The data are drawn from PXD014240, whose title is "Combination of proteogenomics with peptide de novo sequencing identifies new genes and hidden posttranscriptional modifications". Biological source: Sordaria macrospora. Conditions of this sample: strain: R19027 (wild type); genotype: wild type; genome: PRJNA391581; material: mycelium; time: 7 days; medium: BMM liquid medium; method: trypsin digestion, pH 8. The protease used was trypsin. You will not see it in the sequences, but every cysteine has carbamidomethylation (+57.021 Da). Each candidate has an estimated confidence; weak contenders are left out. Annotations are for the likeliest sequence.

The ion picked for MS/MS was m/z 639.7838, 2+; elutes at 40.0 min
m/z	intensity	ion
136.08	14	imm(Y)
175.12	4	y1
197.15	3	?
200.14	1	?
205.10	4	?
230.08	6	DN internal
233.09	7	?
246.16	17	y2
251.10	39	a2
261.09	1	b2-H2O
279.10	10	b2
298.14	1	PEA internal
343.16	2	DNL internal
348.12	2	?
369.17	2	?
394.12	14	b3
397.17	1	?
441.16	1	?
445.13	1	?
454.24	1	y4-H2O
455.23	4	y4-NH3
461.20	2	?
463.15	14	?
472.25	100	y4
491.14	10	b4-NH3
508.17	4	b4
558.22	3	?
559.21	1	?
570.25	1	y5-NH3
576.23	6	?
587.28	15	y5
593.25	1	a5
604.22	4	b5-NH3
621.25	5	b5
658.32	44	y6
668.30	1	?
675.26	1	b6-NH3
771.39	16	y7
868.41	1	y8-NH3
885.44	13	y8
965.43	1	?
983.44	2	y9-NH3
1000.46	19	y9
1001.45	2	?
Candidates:
#1 N[Deamidated]YDNLADPEAR (good)
Formula: C53H79N15O22
Calculated mass: 1277.5524 Da
Bond coverage: 8 of 10
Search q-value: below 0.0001
From protein: Elongation factor 3 (SMACR_03040, A0A8S8ZNZ7)
Location: 303-313